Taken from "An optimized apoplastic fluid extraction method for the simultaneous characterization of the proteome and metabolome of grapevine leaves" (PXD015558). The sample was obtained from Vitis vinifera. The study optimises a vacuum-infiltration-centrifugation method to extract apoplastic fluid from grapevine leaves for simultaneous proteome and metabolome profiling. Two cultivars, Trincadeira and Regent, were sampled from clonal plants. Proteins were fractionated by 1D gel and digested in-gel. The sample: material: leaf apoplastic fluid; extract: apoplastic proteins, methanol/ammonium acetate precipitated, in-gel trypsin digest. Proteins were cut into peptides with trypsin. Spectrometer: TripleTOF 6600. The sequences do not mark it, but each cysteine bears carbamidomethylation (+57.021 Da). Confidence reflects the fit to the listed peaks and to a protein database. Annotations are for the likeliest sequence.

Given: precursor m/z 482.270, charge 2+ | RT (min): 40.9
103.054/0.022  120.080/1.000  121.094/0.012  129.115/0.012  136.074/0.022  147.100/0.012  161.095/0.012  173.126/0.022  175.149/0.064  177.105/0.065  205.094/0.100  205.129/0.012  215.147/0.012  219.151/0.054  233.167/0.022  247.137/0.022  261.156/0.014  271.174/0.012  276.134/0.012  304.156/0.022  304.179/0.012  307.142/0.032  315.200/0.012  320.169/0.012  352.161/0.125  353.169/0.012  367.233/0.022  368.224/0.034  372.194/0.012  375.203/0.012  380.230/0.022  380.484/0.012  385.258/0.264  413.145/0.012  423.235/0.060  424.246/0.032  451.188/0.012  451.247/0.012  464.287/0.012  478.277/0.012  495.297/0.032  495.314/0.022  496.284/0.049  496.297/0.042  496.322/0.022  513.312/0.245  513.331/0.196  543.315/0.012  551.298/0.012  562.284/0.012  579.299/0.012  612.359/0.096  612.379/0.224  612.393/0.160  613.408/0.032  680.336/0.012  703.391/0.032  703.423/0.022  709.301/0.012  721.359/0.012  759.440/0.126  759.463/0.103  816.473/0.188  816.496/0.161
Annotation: {"120.08": "F immonium", "129.12": "R immonium", "177.11": "a2", "205.09": "b2", "271.17": "y2-NH3", "352.16": "b3", "353.17": "b3 13C", "368.22": "y3-NH3", "375.20": "internal FVQ", "380.23": "y6++", "385.26": "y3", "423.24": "a4", "424.25": "a4 13C", "451.25": "b4", "495.30": "y4-H2O", "496.28": "y4-NH3", "513.31": "y4", "551.30": "a5", "562.28": "b5-NH3", "579.30": "b5", "612.38": "y5", "759.44": "y6", "816.47": "y7"}
Proposed peptide: FGFVQPLR
How sure: 90%
Close rivals: none in contention
Molecular formula: C47H70N12O10
Theoretical neutral mass: 962.5338 Da
Cleavages seen: 5 of 7
Precursor neutral mass: 962.525 Da